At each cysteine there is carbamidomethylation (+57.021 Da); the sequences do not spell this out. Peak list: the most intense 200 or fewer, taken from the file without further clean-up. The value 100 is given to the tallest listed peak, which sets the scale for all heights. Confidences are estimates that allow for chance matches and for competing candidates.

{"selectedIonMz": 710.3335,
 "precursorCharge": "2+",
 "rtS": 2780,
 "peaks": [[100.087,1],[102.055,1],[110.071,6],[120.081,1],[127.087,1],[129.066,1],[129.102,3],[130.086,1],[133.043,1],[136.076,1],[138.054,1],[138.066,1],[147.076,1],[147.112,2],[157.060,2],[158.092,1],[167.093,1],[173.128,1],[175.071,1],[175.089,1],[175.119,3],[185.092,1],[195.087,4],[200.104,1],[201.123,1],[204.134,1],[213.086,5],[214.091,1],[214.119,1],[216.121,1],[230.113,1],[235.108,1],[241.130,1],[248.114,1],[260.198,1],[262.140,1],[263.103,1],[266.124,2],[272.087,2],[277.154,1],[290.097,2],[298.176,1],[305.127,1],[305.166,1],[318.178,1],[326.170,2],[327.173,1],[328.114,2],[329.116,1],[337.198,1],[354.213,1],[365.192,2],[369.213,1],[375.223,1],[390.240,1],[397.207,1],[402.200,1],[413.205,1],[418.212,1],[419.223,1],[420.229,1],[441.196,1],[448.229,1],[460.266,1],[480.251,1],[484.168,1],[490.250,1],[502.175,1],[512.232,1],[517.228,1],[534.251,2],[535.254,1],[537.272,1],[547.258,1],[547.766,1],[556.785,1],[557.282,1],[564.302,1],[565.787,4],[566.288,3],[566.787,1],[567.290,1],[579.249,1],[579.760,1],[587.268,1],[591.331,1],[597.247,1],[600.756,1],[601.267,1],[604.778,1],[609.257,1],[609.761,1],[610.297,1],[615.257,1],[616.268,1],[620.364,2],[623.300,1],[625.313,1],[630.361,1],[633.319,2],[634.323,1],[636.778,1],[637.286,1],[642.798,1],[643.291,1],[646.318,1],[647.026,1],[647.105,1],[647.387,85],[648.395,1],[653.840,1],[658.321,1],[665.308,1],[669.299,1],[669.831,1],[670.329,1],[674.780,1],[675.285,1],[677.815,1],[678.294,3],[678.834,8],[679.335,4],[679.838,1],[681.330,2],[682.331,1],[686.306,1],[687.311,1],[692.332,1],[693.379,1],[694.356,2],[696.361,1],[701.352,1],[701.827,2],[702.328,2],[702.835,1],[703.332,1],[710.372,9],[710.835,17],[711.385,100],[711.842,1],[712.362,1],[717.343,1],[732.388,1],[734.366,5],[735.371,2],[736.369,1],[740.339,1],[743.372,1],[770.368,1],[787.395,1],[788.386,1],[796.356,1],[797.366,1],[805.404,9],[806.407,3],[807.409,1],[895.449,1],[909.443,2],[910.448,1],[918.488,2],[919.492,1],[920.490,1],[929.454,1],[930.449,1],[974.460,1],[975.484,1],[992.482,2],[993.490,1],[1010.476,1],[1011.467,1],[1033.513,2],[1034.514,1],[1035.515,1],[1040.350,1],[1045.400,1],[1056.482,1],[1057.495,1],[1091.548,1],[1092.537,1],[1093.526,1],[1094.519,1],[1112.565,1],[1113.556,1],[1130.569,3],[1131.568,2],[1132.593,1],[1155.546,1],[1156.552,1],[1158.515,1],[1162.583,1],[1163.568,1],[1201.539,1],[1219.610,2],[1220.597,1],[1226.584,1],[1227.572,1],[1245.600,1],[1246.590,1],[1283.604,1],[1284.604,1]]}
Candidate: SSDPDIATVDTNGK
Reliability: firm
Alternative assignments: none found
Modified residues: none
Chemical formula: C57H94N16O26
Monoisotopic mass: 1418.6525 Da
Mass error: -0.0 ppm
Explained intensity: 19%
Bond coverage: 12 of 13
Measured neutral mass: 1418.652 Da
Peak assignments: 805.404 y8 | 734.366 y7 | 565.787 y11++ | 806.407 y8 iso1 | 1130.569 y11 | 566.288 y11++ iso1 | 129.102 y1-H2O | 272.087 b3-H2O | 1131.568 y11 iso1 | 328.114 internal DPD | 534.251 y5 | 918.488 y9 | 1033.513 y10 | 147.112 y1 | 735.371 y7 iso1 | 326.170 internal PDI | 633.319 y6 | 290.097 b3 | 157.060 b2-H2O | 419.223 y4 | 919.492 y9 iso1 | 1034.514 y10 iso1 | 615.257 b6 | 502.175 b5 | 175.071 b2 | 147.076 a2 | 130.086 y1-NH3 | 397.207 internal PDIA | 787.395 y8-H2O | 557.282 y11-H2O++ iso1 | 807.409 y8 iso2 | 318.178 y3 | 556.785 y11-H2O++ | 535.254 y5 iso1 | 566.787 y11++ iso2 | 441.196 internal DPDI | 1227.572 y12-H2O | 204.134 y2 | 736.369 y7 iso2 | 634.323 y6 iso1 | 517.228 y5-NH3 | 1245.600 y12 | 329.116 internal DPD iso1 | 1112.565 y11-H2O | 420.229 y4 iso1 | 587.268 a6 | 597.247 b6-H2O | 484.168 b5-H2O | 327.173 internal PDI iso1 | 1035.515 y10 iso2 | 920.490 y9 iso2 | 402.200 y4-NH3 | 623.300 y12++ | 717.343 y7-NH3
Likely co-fragmented peptide: HGAVM(ox)IDNSSAFR [z=2] - 175.119 y1 | 195.087 b2 | 266.124 b3 | 365.192 b4 | 567.290 y5 | 625.313 b6 | 681.330 y6 | 740.339 b7 | 796.356 y7 | 909.443 y8 | 1056.482 y9 | 1155.546 y10 | 1226.584 y11 | 1283.604 y12

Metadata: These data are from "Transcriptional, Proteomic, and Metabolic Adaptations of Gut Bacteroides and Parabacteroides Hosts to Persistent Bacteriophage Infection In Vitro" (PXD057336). The protease here was trypsin. The mass spectrometer used was Orbitrap Exploris 480, with HCD as the fragmentation method.